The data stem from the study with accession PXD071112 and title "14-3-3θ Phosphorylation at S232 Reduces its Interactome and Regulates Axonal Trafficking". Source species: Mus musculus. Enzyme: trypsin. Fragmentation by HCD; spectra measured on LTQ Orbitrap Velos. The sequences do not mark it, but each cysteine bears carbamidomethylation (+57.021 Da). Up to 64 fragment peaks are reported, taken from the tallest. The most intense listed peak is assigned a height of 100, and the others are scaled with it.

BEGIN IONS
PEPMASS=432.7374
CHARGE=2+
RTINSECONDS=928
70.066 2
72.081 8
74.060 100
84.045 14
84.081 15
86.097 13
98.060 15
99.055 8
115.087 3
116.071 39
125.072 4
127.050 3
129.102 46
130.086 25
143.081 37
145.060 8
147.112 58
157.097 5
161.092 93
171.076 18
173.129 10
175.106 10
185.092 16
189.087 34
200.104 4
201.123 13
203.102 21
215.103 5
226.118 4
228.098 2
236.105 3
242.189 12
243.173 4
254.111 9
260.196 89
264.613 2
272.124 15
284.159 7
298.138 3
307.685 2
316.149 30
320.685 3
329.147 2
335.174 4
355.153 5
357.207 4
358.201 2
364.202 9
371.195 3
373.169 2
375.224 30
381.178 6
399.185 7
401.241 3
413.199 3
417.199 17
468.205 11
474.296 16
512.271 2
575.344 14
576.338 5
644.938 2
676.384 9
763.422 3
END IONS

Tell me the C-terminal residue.
Lysine (K)

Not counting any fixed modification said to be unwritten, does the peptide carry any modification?
The answer is no.

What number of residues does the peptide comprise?
Peptide length = 8 residues.

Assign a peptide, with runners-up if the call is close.
TSTTVDLK (prob. 99%)

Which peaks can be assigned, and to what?
72.08 = immonium V | 74.06 = a1 | 84.08 = immonium K-NH3 | 86.10 = immonium L/I | 129.10 = y1-H2O | 130.09 = y1-NH3 | 147.11 = y1 | 161.09 = a2 | 171.08 = b2-H2O | 173.13 = int TV-CO | 175.11 = int TT-CO | 185.09 = int TT-H2O | 189.09 = b2 | 201.12 = int TV | 203.10 = int TT | 215.10 = int VD | 243.17 = y2-NH3 | 260.20 = y2 | 272.12 = b3-H2O | 298.14 = int TVD-H2O | 316.15 = int TVD | 357.21 = y3-H2O | 358.20 = y3-NH3 | 373.17 = b4-H2O | 375.22 = y3 | 417.20 = int TTVD | 474.30 = y4 | 575.34 = y5 | 676.38 = y6 | 763.42 = y7

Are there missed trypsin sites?
No, none.

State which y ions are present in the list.
y1, y2, y3, y4, y5, y6 and y7.

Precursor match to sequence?
The expected m/z is 432.7373, making the error +0.3 ppm.

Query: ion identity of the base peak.
At m/z 74.060: a1, corresponding to the first residue (T), charge 1+, minus CO.